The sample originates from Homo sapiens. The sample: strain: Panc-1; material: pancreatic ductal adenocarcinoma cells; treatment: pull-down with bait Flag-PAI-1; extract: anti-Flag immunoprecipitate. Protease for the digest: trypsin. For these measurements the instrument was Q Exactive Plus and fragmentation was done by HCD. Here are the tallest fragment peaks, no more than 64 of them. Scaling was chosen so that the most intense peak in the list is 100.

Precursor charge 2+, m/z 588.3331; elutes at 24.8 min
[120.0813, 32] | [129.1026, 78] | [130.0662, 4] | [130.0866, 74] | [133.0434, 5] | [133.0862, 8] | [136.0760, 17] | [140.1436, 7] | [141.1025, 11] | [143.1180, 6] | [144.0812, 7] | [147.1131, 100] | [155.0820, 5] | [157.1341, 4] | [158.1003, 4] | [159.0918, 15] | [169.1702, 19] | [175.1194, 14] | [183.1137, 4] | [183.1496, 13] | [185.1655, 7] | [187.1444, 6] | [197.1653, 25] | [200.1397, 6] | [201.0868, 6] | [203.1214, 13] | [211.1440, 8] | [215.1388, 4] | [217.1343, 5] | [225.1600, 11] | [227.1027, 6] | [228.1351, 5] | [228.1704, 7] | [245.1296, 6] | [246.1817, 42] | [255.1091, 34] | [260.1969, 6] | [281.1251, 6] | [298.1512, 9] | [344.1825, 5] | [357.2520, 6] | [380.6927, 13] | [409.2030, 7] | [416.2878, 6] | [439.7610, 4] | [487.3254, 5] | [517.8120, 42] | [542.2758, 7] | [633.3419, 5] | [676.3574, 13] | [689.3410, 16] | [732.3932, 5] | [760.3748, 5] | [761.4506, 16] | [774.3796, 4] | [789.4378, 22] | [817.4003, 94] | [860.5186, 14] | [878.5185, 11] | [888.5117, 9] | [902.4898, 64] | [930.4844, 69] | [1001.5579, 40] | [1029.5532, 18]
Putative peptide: [+26.0157]-DRPFFAGLVK
ID confidence: 0.75
Fragment matches: 120.0813 is imm F; 129.1026 is y(1)-H2O; 130.0866 is y(1)-NH3; 147.1131 is y(1); 217.1343 is internal PF-CO; 228.1704 is y(2)-H2O; 245.1296 is internal PF; 246.1817 is y(2); 281.1251 is b(2)-NH3; 298.1512 is b(2); 380.6927 is b(6)++; 409.2030 is b(7)++; 416.2878 is y(4); 439.7610 is y(8)++; 487.3254 is y(5); 517.8120 is y(9)++; 542.2758 is b(4); 633.3419 is internal PFFAGL; 689.3410 is b(5); 760.3748 is b(6); 817.4003 is b(7); 878.5185 is y(8); 902.4898 is a(8); 930.4844 is b(8); 1001.5579 is a(9); 1029.5532 is b(9)